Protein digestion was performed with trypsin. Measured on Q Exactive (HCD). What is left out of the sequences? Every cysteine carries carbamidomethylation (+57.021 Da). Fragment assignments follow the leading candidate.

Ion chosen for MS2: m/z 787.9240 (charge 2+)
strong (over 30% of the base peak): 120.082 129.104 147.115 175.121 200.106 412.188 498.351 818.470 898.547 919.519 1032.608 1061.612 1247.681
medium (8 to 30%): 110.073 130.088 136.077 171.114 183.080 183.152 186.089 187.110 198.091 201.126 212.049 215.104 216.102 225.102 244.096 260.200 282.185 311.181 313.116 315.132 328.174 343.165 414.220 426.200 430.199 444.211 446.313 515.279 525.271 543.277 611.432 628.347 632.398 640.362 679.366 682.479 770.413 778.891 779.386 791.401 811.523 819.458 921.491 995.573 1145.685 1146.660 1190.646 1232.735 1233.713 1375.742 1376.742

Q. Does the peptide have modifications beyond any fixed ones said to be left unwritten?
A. No, none to report.

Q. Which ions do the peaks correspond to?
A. Imm-Y at 136.077, y1 at 175.121, b2-NH3 at 183.080, b2 at 200.106, AIP internal at 282.185, QGE internal at 315.132, y4 at 498.351, y5 at 611.432, y12-H2O++ at 679.366, y8 at 898.547, y9 at 1061.612, y11 at 1247.681, y12 at 1375.742, y12 M+1 at 1376.742

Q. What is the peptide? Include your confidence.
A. AQQGEYSEAIPILR
Confidence: high, 99%

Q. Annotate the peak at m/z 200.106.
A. You are looking at b2 at m/z 200.106, which corresponds to the first 2 residues (AQ), charge 1+.